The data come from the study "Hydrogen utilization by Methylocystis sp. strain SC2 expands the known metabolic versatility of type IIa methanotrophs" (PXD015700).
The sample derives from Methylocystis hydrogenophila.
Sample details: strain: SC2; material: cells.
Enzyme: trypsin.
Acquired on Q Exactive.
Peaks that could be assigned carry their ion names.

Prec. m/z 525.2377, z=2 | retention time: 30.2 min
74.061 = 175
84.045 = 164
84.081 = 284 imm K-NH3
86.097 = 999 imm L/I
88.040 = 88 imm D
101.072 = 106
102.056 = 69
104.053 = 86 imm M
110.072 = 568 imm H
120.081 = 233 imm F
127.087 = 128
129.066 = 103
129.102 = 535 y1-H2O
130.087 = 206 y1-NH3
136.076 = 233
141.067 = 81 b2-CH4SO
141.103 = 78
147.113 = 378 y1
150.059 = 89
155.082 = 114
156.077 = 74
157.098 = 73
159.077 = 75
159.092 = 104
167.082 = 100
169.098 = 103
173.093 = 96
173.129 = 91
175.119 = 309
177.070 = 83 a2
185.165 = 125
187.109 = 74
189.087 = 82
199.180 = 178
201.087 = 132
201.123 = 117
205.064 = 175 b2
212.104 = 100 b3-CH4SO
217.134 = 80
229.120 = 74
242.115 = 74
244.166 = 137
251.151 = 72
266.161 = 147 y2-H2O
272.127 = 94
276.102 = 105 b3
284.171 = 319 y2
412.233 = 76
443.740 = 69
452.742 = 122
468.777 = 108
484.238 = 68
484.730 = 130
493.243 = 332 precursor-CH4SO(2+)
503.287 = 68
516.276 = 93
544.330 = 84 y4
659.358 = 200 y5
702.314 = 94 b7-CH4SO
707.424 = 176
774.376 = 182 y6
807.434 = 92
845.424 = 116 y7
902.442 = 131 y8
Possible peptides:
1. M[Oxidation]GADDFIHK (0.99)
Modifications: oxidation on M1; Elemental formula: C45H68N12O15S; Bonds covered: 7 of 8; Neutral mass: 1048.461 Da; Order not shown by the fragments: F6-I7